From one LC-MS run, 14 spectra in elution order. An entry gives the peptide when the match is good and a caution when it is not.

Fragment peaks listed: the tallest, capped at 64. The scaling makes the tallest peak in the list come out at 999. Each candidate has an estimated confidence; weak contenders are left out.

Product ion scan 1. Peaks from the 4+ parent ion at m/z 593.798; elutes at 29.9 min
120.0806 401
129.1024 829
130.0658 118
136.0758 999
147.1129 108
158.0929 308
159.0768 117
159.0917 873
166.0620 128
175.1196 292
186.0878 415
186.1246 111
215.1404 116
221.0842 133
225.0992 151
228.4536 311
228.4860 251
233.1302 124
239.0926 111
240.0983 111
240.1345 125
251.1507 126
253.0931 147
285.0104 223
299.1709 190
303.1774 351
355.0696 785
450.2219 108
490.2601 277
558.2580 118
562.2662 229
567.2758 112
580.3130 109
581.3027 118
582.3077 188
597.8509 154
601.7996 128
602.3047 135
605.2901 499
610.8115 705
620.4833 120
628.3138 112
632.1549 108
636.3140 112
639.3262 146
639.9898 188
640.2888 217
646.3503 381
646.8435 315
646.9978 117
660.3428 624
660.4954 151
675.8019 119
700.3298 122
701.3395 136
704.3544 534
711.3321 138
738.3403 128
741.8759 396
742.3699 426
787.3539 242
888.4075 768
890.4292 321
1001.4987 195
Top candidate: LRHKEPGSGSGGGVYWVDSQQK (high, 90%)
Chemical formula: C103H158N32O33
Calculated monoisotopic mass: 2371.1669 Da
Cleavages seen: 8 of 21
From protein: Exosome complex component RRP40 (EXOSC3, Q9NQT5)
Assignments: 136.0758 [immonium Y], 159.0917 [immonium W], 129.1024 [y1-H2O], 610.8115 [b13++], 660.3428 [b14++], 704.3544 [y6], 605.2901 [y5], 741.8759 [b15++], 890.4292 [y7], 490.2601 [y4], 582.3077 [b12++], 602.3047 [b13-NH3++], 601.7996 [b13-H2O++], 628.3138 [b18+++], 147.1129 [y1]

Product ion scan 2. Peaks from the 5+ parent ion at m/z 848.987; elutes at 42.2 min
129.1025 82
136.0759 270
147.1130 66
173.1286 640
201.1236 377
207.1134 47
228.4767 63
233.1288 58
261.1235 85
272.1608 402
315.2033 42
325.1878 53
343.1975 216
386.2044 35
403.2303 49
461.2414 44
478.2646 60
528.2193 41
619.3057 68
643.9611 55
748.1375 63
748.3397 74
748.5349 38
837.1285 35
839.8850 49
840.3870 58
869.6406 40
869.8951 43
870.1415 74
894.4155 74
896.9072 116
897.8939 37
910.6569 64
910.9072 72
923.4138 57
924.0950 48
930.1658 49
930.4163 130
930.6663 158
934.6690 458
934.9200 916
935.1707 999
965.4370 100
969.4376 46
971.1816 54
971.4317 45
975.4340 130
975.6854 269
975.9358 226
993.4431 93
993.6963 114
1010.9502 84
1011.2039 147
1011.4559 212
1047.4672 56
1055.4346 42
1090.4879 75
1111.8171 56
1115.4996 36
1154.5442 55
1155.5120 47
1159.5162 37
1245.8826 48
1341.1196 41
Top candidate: SLAAYPYMSHSQHSPYLQSYHNSSAAAQTRGDDTDQQK (high, 90%)
Chemical formula: C180H266N54O64S
Calculated monoisotopic mass: 4239.8941 Da
Cleavages seen: 15 of 37
From protein: Isoform 2 of Homeobox protein DLX-6 (DLX6, P56179-2)
Assignments: 173.1286 [a2], 272.1608 [b3], 201.1236 [b2], 136.0759 [immonium Y], 343.1975 [b4], 896.9072 [y17++], 965.4370 [y18++], 129.1025 [y1-H2O], 1090.4879 [y20++], 894.4155 [y24+++], 910.9072 [b16++], 619.3057 [y5], 147.1130 [y1], 840.3870 [y16++ M+1], 923.4138 [y25+++], 643.9611 [y18+++], 325.1878 [b4-H2O], 403.2303 [y3], 839.8850 [y16++], 1245.8826 [y33+++], 461.2414 [SPYL internal], 315.2033 [a4], 1341.1196 [y24++], 1115.4996 [y30+++], 386.2044 [y3-NH3]

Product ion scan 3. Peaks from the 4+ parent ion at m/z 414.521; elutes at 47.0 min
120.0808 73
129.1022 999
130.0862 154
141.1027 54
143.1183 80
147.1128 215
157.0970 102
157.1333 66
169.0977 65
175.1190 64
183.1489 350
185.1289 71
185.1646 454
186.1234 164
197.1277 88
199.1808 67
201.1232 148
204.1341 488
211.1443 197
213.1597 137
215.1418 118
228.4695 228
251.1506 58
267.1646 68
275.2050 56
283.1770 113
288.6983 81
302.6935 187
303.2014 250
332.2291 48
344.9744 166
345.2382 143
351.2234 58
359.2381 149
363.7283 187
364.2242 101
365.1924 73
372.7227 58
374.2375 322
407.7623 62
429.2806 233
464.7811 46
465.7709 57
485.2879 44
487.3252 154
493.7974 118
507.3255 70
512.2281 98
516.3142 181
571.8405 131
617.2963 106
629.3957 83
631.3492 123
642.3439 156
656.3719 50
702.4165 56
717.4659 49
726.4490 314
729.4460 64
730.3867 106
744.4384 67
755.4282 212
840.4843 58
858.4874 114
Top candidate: unknown
A peptide near this m/z would explain some peaks: VGVKEELLAVGK/3 at m/z 414.59, with 147.1128 [y1], 157.0970 [b2], 204.1341 [y2], 303.2014 [y3], 374.2375 [y4], 487.3252 [y5], 642.3439 [b6], 729.4460 [y7], 755.4282 [b7], 858.4874 [y8]

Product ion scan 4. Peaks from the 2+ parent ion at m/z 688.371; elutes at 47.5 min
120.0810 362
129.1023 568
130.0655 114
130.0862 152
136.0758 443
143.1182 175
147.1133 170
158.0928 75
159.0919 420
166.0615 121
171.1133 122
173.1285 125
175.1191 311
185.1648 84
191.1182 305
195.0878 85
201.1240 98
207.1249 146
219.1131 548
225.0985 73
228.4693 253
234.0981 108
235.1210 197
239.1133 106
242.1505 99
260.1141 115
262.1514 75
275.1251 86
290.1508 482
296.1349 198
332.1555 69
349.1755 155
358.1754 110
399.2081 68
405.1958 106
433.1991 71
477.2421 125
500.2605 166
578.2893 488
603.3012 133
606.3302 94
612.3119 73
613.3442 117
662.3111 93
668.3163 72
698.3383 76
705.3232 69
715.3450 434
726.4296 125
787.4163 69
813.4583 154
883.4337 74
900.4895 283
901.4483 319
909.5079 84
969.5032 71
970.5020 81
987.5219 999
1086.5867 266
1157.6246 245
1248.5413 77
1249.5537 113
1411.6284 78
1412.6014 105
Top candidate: AFAVSSSLITHSR (very high, 99%)
Chemical formula: C60H98N18O19
Calculated monoisotopic mass: 1374.7256 Da
Cleavages seen: 11 of 12
From protein: Myoneurin (MYNN, Q9NPC7)
Assignments: 987.5219 [y9], 219.1131 [b2], 290.1508 [b3], 120.0810 [immonium F], 175.1191 [y1], 191.1182 [a2], 900.4895 [y8], 1086.5867 [y10], 1157.6246 [y11], 500.2605 [y4], 813.4583 [y7], 726.4296 [y6], 613.3442 [y5], 970.5020 [y9-NH3], 262.1514 [y2], 158.0928 [y1-NH3], 969.5032 [y9-H2O], 399.2081 [y3]
Probable co-eluting peptide: GTHHGLLANPHSIYSEMWHTQSSR/4 at m/z 687.33, with 296.1349 [b3], 477.2421 [y4], 578.2893 [y5], 603.3012 [b6], 715.3450 [y6], 787.4163 [b8], 1248.5413 [y10]

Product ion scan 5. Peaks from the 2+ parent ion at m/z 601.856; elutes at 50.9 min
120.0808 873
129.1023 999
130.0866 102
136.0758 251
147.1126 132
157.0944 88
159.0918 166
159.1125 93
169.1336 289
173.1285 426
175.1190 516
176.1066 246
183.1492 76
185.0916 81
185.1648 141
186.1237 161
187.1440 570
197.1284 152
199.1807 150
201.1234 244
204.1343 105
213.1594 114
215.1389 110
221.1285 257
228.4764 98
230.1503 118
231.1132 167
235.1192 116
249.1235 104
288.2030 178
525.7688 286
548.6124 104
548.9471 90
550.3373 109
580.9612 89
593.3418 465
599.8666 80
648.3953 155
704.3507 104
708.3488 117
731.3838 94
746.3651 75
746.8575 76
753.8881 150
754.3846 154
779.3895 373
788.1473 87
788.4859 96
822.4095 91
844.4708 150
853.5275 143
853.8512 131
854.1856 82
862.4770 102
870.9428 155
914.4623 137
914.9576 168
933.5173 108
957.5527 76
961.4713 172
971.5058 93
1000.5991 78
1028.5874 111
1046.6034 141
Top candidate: RLASMATLLAR (high, 90%)
Chemical formula: C51H95N17O14S
Calculated monoisotopic mass: 1201.6965 Da
Cleavages seen: 7 of 10
From protein: 28S rRNA (cytosine-C(5))-methyltransferase (NSUN5, Q96P11)
Assignments: 175.1190 [y1], 593.3418 [p-NH3++], 844.4708 [b8], 1046.6034 [y10], 1028.5874 [b10], 933.5173 [y9], 862.4770 [y8], 731.3838 [b7], 1000.5991 [a10], 957.5527 [b9]

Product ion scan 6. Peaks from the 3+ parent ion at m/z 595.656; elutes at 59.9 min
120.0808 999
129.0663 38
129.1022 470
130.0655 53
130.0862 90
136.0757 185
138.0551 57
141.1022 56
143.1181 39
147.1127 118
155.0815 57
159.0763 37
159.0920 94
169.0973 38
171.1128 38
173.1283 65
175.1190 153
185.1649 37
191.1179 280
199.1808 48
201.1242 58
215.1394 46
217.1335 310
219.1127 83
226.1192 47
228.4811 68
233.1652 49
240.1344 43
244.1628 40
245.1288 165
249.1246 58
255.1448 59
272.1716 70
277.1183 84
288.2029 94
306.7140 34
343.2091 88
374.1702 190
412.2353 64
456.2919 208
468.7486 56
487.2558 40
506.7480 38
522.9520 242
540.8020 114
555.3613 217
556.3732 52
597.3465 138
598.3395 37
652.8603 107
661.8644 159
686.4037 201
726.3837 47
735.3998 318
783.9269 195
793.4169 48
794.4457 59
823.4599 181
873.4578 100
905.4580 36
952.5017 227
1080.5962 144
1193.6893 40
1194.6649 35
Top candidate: FAPFEIKEHMVLAPR (very high, 99%)
Chemical formula: C84H129N21O20S
Calculated monoisotopic mass: 1783.9443 Da
Cleavages seen: 13 of 14
From protein: Chromatin assembly factor 1 subunit A (CHAF1A, Q13111)
Assignments: 120.0808 [immonium F], 735.3998 [y12++], 217.1335 [PF-CO internal], 191.1179 [a2], 522.9520 [y13+++], 952.5017 [y8], 555.3613 [y5], 456.2919 [y4], 686.4037 [y6], 783.9269 [y13++], 374.1702 [PFE internal], 823.4599 [y7], 245.1288 [PF internal], 661.8644 [y11++], 175.1190 [y1], 1080.5962 [y9], 597.3465 [y10++], 540.8020 [y9++], 652.8603 [y11-H2O++], 343.2091 [y3], 277.1183 [FE internal], 219.1127 [b2], 272.1716 [y2], 412.2353 [y7++], 255.1448 [y2-NH3], 249.1246 [FE-CO internal], 141.1022 [AP-CO internal], 487.2558 [PFEI internal], 1193.6893 [y10], 169.0973 [AP internal]

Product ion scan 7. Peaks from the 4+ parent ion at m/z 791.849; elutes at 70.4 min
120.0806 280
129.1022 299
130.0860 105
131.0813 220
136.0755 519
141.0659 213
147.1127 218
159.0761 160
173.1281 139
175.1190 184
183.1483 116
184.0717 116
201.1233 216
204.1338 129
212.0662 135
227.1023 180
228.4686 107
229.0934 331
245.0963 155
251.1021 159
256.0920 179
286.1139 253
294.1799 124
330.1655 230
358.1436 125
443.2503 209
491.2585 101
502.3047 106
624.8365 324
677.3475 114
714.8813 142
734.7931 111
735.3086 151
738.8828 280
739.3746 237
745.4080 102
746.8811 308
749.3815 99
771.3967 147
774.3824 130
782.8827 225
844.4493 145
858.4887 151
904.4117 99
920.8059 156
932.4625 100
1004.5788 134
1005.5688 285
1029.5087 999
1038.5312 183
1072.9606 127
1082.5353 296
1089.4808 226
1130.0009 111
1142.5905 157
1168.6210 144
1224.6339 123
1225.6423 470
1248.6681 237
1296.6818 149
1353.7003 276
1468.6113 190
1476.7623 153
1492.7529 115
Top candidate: GTDYENVQIHMGTIHPEFCDEMDAGGLGK (low, 60%)
Assignments: 136.0755 [immonium Y], 129.1022 [y1-H2O], 120.0806 [immonium F], 131.0813 [a2], 147.1127 [y1], 141.0659 [b2-H2O], 1468.6113 [y14], 256.0920 [b3-H2O], 159.0761 [b2], 204.1338 [y2], 1072.9606 [y20++], 130.0860 [y1-NH3]

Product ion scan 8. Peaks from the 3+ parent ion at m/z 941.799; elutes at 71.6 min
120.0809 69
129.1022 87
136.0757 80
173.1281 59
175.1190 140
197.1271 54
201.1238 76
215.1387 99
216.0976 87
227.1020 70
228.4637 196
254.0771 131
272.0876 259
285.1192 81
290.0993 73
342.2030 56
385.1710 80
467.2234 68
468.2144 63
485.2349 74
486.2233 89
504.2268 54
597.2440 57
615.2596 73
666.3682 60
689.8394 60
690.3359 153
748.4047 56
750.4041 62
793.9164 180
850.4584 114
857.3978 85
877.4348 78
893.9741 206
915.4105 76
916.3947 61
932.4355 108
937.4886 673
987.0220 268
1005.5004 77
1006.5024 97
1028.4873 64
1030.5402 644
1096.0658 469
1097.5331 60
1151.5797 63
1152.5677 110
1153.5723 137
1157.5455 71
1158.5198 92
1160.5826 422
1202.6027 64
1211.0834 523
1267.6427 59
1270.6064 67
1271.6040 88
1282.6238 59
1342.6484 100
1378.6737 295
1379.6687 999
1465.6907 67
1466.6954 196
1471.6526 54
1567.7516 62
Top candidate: DSSLTEMSVSSISSAGSSVASAVPSARPR (high, 90%)
Chemical formula: C114H195N35O46S
Calculated monoisotopic mass: 2822.3716 Da
Cleavages seen: 12 of 28
From protein: Serine/threonine-protein kinase MARK1 (MARK1, Q9P0L2)
Assignments: 937.4886 [y20++], 1030.5402 [y22++], 1096.0658 [y23++], 1160.5826 [y24++], 987.0220 [y21++], 272.0876 [b3-H2O], 893.9741 [y19++], 793.9164 [y17++], 175.1190 [y1], 850.4584 [y18++], 215.1387 [LT internal], 486.2233 [b5-H2O], 216.0976 [SAG internal], 385.1710 [b4-H2O], 290.0993 [b3], 615.2596 [b6-H2O], 1202.6027 [y25-NH3++], 1151.5797 [y24-H2O++], 750.4041 [y16++], 666.3682 [y6-NH3], 1267.6427 [y26++], 342.2030 [y6++], 504.2268 [b5], 197.1271 [VP internal]
Probable co-eluting peptide: LSNTSPEFQEMSLLER/2 at m/z 940.96, with 201.1238 [b2], 748.4047 [y6], 1005.5004 [y8], 1152.5677 [y9], 1378.6737 [y11], 1465.6907 [y12]

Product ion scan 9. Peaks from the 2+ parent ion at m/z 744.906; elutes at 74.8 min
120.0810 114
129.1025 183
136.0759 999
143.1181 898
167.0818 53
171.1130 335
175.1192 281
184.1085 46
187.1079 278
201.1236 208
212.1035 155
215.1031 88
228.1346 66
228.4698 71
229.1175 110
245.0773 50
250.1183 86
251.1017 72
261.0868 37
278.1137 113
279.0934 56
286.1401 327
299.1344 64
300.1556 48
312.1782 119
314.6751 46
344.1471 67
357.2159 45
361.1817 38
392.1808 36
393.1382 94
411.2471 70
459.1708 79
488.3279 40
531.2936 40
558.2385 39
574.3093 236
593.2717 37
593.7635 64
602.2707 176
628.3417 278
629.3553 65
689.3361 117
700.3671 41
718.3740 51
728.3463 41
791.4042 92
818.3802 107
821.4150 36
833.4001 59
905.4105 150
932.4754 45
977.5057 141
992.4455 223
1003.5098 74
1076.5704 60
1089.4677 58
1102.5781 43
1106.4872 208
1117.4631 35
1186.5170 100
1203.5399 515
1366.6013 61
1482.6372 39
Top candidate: VAELVGVEEGFLAR (high, 90%)
Chemical formula: C67H109N17O21
Calculated monoisotopic mass: 1487.7984 Da
Cleavages seen: 6 of 13
From protein: DNA polymerase theta (POLQ, O75417)
Assignments: 143.1181 [a2], 171.1130 [b2], 175.1192 [y1], 977.5057 [y9], 120.0810 [immonium F], 1076.5704 [y10], 300.1556 [b3], 821.4150 [y7]
Probable co-eluting peptide: GLDVEDVKFVINYDYPNSSEDYVHR/4 at m/z 744.10, with 286.1401 [b3], 312.1782 [y2], 411.2471 [y3], 574.3093 [y4], 689.3361 [y5], 728.3463 [b7], 818.3802 [y6], 905.4105 [y7], 992.4455 [y8], 1003.5098 [b9], 1102.5781 [b10], 1106.4872 [y9], 1203.5399 [y10], 1366.6013 [y11]

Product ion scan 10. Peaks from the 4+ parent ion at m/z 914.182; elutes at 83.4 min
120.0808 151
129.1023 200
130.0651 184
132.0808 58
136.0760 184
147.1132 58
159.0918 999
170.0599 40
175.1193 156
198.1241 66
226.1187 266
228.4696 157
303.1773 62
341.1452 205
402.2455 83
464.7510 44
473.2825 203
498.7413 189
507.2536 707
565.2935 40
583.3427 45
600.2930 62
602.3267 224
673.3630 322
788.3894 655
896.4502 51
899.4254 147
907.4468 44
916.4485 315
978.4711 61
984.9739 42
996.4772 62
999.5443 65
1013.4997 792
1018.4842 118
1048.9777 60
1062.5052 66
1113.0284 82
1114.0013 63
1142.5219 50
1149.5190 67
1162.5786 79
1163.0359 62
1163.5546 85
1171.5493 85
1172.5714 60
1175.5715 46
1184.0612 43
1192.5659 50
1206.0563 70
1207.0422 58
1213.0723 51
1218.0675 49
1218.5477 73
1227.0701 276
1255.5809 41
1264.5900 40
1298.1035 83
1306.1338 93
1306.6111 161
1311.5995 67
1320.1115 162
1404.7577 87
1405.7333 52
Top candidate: LDKPCPAYVEPMTVVCHLEGSGQWPQDAEAVQR (high, 90%)
Chemical formula: C159H245N43O50S3
Calculated monoisotopic mass: 3652.7113 Da
Cleavages seen: 10 of 32
From protein: Nucleolar protein 6 (NOL6, Q9H6R4)
Assignments: 159.0918 [immonium W], 1013.4997 [y9], 507.2536 [y9++], 788.3894 [y7], 673.3630 [y6], 916.4485 [y8], 226.1187 [PQ internal], 602.3267 [y5], 341.1452 [PQD internal], 473.2825 [y4], 498.7413 [y9-NH3++], 136.0760 [immonium Y], 175.1193 [y1], 899.4254 [y8-NH3], 402.2455 [y3], 198.1241 [PQ-CO internal], 996.4772 [y9-NH3], 600.2930 [y10++], 303.1773 [y2]

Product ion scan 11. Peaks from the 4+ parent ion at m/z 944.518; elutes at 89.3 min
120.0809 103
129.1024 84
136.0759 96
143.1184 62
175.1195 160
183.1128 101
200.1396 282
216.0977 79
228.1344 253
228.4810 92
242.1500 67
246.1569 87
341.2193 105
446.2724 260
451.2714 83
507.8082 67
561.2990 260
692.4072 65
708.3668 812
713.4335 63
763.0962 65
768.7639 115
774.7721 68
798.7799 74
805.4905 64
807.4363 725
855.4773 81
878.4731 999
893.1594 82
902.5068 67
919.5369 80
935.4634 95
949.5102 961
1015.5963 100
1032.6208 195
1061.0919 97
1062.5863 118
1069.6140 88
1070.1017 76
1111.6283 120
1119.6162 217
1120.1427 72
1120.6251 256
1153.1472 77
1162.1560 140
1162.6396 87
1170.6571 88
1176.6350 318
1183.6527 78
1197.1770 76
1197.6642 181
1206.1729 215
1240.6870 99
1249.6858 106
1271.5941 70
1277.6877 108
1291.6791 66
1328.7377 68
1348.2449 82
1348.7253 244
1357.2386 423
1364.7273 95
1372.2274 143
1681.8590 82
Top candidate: QVLLSQLHLPTVLPDRQAGATTASTGGLAAVFDTVAR (very high, 99%)
Chemical formula: C166H276N48O52
Calculated monoisotopic mass: 3774.0428 Da
Cleavages seen: 20 of 36
From protein: Phosphatidylinositol N-acetylglucosaminyltransferase subunit Q (PIGQ, Q9BRB3)
Assignments: 878.4731 [y8], 949.5102 [y9], 708.3668 [y6], 807.4363 [y7], 1357.2386 [b27++], 1176.6350 [y12], 200.1396 [a2], 561.2990 [y5], 446.2724 [y4], 1120.6251 [y11 M+1], 228.1344 [b2], 1348.7253 [b27-NH3++], 1119.6162 [y11], 1206.1729 [b23++], 1032.6208 [b9], 1197.6642 [b23-NH3++], 175.1195 [y1], 1372.2274 [y28++], 1162.1560 [b22-NH3++], 1111.6283 [b21-NH3++], 1062.5863 [y10], 1277.6877 [y13], 1249.6858 [b24++], 341.2193 [b3], 120.0809 [immonium F], 1015.5963 [b9-NH3], 1240.6870 [b24-H2O++], 1061.0919 [b20-NH3++], 1364.7273 [y14], 1170.6571 [b22++], 1069.6140 [b20++], 246.1569 [y2], 451.2714 [b8-H2O++], 1348.2449 [b27-H2O++], 919.5369 [b8], 216.0977 [SQ internal], 1197.1770 [b23-H2O++], 1120.1427 [b21++], 1328.7377 [b26++], 242.1500 [QL internal], 507.8082 [b9-H2O++], 902.5068 [b8-NH3], 713.4335 [b13-NH3++]

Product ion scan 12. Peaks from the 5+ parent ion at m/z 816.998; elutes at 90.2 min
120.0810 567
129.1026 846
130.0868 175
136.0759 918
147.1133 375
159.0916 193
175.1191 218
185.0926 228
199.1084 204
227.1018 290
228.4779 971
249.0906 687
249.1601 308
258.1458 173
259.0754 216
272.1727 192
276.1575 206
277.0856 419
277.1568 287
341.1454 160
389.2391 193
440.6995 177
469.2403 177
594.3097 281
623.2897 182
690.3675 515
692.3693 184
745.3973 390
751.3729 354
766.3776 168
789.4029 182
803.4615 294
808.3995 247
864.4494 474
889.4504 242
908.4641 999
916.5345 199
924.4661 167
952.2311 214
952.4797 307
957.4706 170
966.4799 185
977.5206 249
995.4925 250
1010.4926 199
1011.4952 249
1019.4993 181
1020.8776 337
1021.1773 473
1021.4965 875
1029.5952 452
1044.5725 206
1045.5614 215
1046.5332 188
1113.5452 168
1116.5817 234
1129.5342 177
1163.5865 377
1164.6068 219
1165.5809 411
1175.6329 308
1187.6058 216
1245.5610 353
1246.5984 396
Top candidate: M(+15.99)EPENKYLPELM(+15.99)AEKDSLDPSFTHAMQLLTAEIEK (high, 90%)
Chemical formula: C178H282N42O61S3
Calculated monoisotopic mass: 4079.9418 Da
Cleavages seen: 11 of 34
From protein: KH domain-containing, RNA-binding, signal transduction-associated protein 1 (KHDRBS1, Q07666)
Assignments: 908.4641 [y16++], 136.0759 [immonium Y], 129.1026 [y1-H2O], 249.0906 [a2], 120.0810 [immonium F], 690.3675 [y6], 277.0856 [b2], 147.1133 [y1], 1175.6329 [y10], 803.4615 [y7], 259.0754 [b2-H2O], 1187.6058 [y21++], 276.1575 [y2], 916.5345 [y8], 389.2391 [y3], 692.3693 [y12++], 469.2403 [PENK internal], 130.0868 [y1-NH3], 258.1458 [y2-H2O], 957.4706 [y17-NH3++], 341.1454 [PEN internal]

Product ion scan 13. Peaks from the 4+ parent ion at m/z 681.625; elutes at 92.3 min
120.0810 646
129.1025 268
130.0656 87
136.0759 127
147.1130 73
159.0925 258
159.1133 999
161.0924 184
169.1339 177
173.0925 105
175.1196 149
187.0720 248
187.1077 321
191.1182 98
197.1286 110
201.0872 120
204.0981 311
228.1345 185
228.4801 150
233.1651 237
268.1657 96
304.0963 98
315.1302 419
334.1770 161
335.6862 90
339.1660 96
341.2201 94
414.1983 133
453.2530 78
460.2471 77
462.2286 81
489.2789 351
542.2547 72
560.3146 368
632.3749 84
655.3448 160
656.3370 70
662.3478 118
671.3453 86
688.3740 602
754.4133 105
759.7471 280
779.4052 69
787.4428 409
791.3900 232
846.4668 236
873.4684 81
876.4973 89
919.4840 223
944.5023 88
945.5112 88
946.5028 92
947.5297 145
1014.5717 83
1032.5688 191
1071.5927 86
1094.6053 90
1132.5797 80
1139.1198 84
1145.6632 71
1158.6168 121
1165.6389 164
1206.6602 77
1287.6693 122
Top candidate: SVFIPYRESVLTWLLKESLGGNSK (high, 90%)
Chemical formula: C126H199N31O36
Calculated monoisotopic mass: 2722.4694 Da
Cleavages seen: 10 of 23
From protein: Kinesin-like protein KIF14 (KIF14, Q15058)
Assignments: 159.1133 [a2], 120.0810 [immonium F], 688.3740 [b12-NH3++], 187.1077 [b2], 759.7471 [y20+++], 129.1025 [y1-H2O], 159.0925 [immonium W], 846.4668 [b14++], 791.3900 [y8], 919.4840 [y9], 1032.5688 [y10], 228.1345 [LGG internal], 334.1770 [b3], 136.0759 [immonium Y], 662.3478 [y7], 1139.1198 [y20++], 462.2286 [y5], 460.2471 [y9++], 147.1130 [y1], 1145.6632 [y11]

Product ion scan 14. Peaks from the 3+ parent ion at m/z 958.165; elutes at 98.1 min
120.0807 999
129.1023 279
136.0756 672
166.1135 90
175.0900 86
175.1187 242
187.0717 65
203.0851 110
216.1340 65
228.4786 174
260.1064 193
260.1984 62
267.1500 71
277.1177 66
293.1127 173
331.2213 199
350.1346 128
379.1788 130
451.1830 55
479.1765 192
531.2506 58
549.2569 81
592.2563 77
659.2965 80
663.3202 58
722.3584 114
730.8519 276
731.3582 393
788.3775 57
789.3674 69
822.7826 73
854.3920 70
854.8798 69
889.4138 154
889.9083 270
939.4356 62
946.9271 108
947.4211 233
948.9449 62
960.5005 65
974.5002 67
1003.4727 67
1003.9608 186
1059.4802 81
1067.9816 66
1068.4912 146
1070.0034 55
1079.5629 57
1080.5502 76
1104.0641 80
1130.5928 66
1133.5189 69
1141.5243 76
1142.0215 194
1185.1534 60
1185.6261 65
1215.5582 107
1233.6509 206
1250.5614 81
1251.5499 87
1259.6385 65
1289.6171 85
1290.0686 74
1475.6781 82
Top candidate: MAGFPPLVAEDIMLKEGLGASEAVADIK (high, 90%)
Chemical formula: C128H210N30O40S2
Calculated monoisotopic mass: 2871.4762 Da
Cleavages seen: 8 of 27
From protein: Nitric oxide-associated protein 1 (NOA1, Q8NC60)
Assignments: 120.0807 [immonium F], 129.1023 [y1-H2O], 1233.6509 [y24++], 260.1064 [b3], 203.0851 [b2], 175.0900 [a2], 1130.5928 [y12], 1259.6385 [y13], 960.5005 [y10], 260.1984 [y2], 1185.1534 [y23++]
Probable co-eluting peptide: ADYEIASKEQDFFFELDAMDHLQSFIADCDRR/4 at m/z 957.19, with 175.1187 [y1], 187.0717 [b2], 331.2213 [y2], 350.1346 [b3], 479.1765 [b4], 549.2569 [y4], 1250.5614 [b11]

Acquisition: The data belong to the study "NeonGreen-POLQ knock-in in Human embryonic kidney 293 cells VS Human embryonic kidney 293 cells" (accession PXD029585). This one is from Homo sapiens. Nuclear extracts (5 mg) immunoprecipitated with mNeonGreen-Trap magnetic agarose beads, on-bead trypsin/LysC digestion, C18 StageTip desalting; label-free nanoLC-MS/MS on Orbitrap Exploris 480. Experimental condition: strain: HEK-293T; material: nuclear extract; extract: mNeonGreen-Trap immunoprecipitation. The protease used was trypsin. Spectra were acquired by HCD fragmentation; the instrument was Orbitrap Exploris 480.